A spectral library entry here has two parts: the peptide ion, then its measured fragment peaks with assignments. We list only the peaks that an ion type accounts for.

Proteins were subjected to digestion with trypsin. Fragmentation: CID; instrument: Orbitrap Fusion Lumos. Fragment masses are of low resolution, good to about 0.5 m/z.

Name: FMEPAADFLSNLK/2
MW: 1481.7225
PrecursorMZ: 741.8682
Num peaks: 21
251.13 7 a2
279.15 7 b2
374.08 3 y3
408.08 19 b3
461.04 9 y4
538.15 16 y10(2+)
574.36 4 y5
576.06 4 b5
593.68 6 y11-H2O(2+)
602.52 23 y11(2+)
647.13 6 b6
668.12 3 y12(2+)
721.21 9 y6
722.10 1 y6+i
732.87 3 precursor-H2O(2+)
762.06 3 b7
836.23 10 y7
907.29 6 y8
1022.41 4 b9
1075.40 100 y10
1204.61 16 y11
Confidence in the match: almost certain, 99%

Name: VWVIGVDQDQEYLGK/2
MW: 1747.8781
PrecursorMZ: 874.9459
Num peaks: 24
286.14 17 b2
317.16 11 y3
385.06 33 b3
470.13 9 a4
480.14 12 y4 or b4-H2O
498.20 10 b4
548.25 9 y9(2+)
555.24 10 b5
609.21 14 y5
626.22 9 a6 or y11(2+)
654.16 37 b6
825.36 16 y14(2+)
865.72 26 precursor-H2O(2+)
980.41 26 y8
1012.43 10 b9
1095.40 92 y9
1140.36 12 b10
1194.52 25 y10
1251.57 100 y11
1269.45 13 b11
1364.72 46 y12
1432.65 14 b12
1463.63 15 y13
1545.63 31 b13
Confidence in the match: almost certain, 99%

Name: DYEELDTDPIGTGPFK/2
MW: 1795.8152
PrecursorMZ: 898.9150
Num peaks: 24
391.12 15 y3
448.21 37 y4
537.07 18 b4
549.12 10 y5
606.11 68 y6
649.96 40 b5
695.28 9 y13(2+)
759.61 14 y14(2+)
765.03 30 b6
816.22 100 y8
866.16 43 b7
889.67 59 precursor-H2O(2+)
931.31 45 y9
963.07 18 b8-H2O
981.13 65 b8
1032.39 40 y10
1147.36 94 y11
1191.34 51 b10
1248.45 10 b11
1260.43 29 y12
1331.40 11 b12-H2O
1349.35 25 b12
1389.60 16 y13
1650.43 12 b15
Confidence in the match: almost certain, 99%